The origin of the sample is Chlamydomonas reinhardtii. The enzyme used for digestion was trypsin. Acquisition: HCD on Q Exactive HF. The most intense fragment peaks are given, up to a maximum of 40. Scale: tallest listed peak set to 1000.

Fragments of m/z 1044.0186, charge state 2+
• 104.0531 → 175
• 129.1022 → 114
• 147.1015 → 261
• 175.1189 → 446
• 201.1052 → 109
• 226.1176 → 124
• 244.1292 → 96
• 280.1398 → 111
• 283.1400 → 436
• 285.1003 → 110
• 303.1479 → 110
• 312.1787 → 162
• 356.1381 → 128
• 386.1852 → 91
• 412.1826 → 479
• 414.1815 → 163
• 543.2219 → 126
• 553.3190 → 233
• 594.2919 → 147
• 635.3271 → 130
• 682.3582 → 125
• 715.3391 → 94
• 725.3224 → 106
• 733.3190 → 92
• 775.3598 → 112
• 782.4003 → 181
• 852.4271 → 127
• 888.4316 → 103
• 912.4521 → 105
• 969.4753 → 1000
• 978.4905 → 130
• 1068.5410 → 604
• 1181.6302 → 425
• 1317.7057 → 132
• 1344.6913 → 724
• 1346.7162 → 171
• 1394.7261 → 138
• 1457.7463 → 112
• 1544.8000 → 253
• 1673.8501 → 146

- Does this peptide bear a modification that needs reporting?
  No reportable modification.

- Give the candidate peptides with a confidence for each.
  MPGQESIYLVGTEEGAIHR
Confidence: 99%

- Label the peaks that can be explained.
  969.4753 = y9, 1344.6913 = y12, 1068.5410 = y10, 412.1826 = internal PGQE, 175.1189 = y1, 283.1400 = internal PGQ, 1181.6302 = y11, 1544.8000 = y14, 553.3190 = y5, 104.0531 = imm M, 414.1815 = b4, 312.1787 = y2, 1673.8501 = y15, 978.4905 = y18²⁺, 543.2219 = b5, 682.3582 = y6, 201.1052 = a2, 725.3224 = b7-H2O, 912.4521 = y8, 386.1852 = a4

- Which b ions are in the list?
  b4 and b5.

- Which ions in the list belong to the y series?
  y1, y2, y5, y6, y8, y9, y10, y11, y12, y14, y15 and y18.